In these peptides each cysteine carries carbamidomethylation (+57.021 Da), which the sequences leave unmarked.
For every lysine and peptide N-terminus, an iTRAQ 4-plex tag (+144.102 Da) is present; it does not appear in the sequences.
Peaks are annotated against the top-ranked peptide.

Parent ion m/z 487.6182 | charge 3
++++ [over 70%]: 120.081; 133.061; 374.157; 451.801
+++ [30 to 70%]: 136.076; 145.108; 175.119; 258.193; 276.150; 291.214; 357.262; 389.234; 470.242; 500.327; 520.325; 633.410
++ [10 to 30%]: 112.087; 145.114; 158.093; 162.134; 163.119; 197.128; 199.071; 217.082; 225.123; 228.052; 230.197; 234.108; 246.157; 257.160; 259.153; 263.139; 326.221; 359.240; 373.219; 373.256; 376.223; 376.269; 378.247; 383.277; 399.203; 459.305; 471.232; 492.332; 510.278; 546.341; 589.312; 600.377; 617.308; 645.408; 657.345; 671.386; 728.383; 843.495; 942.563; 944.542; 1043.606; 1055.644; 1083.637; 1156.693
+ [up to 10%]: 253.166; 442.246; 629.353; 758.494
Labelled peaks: y1+ +N = 133.061, y2+ +T = 234.108, b1+ +L = 258.193, b2+ +V = 357.262, b3+ +Y = 520.325, b4+ +L = 633.410, b6++ +LR = 451.801, b7++ +P = 500.327, y2-NH3+ = 217.082, a1+ = 230.197, a3+ = 492.332, internal VYL = 376.223, internal LLR = 383.277, internal YLLR = 546.341, immonium R-NH3 = 112.087, immonium Y = 136.076, tag ion = 145.108
Putative IDs:
  LVYLLRPPMTN | 0.99
PTMs: only the fixed ones | Elemental formula: C65[13C]3H113N16[15N]O16S | Theoretical neutral mass: 1459.8343 Da | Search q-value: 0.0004 | Protein match: Golgi-associated RAB2B interactor protein 3 (Garin3, Q5STT6) | Peptide ends: one end was not made by the enzyme

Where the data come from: The sample comes from Mus musculus. The peptides result from digestion with trypsin. The mass spectrometer used for acquisition was Q Exactive.